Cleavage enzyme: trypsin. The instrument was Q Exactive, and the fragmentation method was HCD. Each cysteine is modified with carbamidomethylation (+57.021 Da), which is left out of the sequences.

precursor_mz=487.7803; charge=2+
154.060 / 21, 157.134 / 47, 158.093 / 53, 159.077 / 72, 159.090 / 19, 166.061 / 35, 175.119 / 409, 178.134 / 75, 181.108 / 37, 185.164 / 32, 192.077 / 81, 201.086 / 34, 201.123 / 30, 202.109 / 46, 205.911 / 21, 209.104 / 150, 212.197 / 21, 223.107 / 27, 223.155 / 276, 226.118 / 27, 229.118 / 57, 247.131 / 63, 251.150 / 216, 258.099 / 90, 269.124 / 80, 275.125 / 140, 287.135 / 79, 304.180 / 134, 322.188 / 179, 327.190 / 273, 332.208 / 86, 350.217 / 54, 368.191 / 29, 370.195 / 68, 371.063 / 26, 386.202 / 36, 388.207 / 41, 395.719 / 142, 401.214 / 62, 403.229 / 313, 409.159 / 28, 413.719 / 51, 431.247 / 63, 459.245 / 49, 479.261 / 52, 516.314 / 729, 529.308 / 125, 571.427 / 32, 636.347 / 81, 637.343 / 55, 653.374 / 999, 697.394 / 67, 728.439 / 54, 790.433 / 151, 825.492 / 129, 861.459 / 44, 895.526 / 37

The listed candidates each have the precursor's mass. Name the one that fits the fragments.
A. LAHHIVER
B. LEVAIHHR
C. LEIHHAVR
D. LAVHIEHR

Result: A, LAHHIVER.

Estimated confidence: near certain
Peak labels: y1 175.12, y3 403.23, y4 516.31, y5 653.37, y5(2+) 327.19, y6 790.43, y6(2+) 395.72, b3 322.19, b4 459.25, y1-NH3 158.09, y2-NH3 287.14, y3-NH3 386.20, y5-NH3 636.35, b3-H2O 304.18, a2 157.13, int(AH-CO) 181.11, int(VE-CO) 201.12, int(AH) 209.10, int(HI-CO) 223.16, int(VE) 229.12, int(HH-CO) 247.13, int(HI) 251.15, int(HH) 275.13, int(HIV) 350.22, int(HHI) 388.21, int(HIVE) 479.26